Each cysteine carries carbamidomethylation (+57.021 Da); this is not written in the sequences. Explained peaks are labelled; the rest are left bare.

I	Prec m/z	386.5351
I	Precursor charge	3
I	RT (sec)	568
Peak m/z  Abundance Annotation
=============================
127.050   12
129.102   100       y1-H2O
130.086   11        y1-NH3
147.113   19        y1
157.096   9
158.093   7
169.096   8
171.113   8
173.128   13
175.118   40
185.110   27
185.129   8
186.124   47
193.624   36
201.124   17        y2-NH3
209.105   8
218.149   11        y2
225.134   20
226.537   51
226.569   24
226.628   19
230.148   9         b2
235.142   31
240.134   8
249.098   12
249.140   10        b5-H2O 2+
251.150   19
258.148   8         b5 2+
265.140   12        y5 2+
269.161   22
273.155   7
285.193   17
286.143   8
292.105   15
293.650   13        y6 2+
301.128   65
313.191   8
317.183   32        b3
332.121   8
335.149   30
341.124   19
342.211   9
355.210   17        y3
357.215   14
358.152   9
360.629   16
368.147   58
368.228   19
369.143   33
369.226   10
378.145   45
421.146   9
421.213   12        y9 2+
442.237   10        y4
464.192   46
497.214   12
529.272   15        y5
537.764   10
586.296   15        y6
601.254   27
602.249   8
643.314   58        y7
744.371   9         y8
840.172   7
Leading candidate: KTSPTGGSSHAK
P(correct): 99%
PTMs: none; Monoisotopic mass: 1156.5836 Da; Share of listed intensity explained: 29%; Bonds covered: 10 of 11; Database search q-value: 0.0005; Cleavage: one end was not made by the enzyme

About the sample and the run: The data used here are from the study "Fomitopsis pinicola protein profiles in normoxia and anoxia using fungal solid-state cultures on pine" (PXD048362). The sample material stems from Fomitopsis pinicola. The protease used was trypsin. Mass spectrometer used: Orbitrap Exploris 480.